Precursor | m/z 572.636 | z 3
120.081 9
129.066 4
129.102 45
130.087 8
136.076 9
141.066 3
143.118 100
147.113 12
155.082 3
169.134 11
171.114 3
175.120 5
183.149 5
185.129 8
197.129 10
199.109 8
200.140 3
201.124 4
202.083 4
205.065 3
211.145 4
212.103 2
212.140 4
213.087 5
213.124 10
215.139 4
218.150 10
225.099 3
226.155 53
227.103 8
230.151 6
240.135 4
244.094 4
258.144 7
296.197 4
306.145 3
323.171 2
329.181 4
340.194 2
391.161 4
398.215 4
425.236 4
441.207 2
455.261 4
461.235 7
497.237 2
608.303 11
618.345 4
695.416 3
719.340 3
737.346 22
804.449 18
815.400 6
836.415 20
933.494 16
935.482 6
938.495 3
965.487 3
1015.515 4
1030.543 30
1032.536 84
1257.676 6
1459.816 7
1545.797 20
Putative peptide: [+57.0215]-LSSNPKPVVEFNEAK
Match probability: 90%
Elemental formula: C76H122N20O25 | Intensity explained: 72% | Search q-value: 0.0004 | From protein: 5-methyltetrahydropteroyltriglutamate--homocysteine S-methyltransferase (BJF96_g7492, A0A2J8FR33) | Position in protein: 136-150 | Taxon: Verticillium dahliae
Labelled peaks: 120.081 -> imm. F, 129.102 -> y(1)-H2O, 130.087 -> y(1)-NH3, 143.118 -> a(1), 147.113 -> y(1), 169.134 -> internal PV-CO, 171.114 -> b(1), 197.129 -> internal PV, 200.140 -> y(2)-H2O, 201.124 -> y(2)-NH3, 202.083 -> internal SN, 212.103 -> internal NP, 218.150 -> y(2), 226.155 -> internal PK, 230.151 -> a(2), 240.135 -> b(2)-H2O, 244.094 -> internal NE, 258.144 -> b(2), 296.197 -> internal PVV, 329.181 -> y(3)-H2O, 391.161 -> internal EFN, 425.236 -> internal PVVE, 441.207 -> b(4)-H2O, 461.235 -> y(4), 608.303 -> y(5), 719.340 -> y(6)-H2O, 737.346 -> y(6), 836.415 -> y(7), 935.482 -> y(8), 1015.515 -> y(9)-NH3, 1032.536 -> y(9), 1257.676 -> y(11), 1545.797 -> y(14)

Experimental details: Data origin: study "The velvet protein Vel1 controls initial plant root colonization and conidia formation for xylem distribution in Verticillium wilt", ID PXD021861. The sample derives from Verticillium dahliae JR2. Protein digestion was performed with trypsin. The mass spectrometer was Q Exactive HF. The peak lists were processed by MaxQuant, which moves fragments of known charge to their 1+ m/z.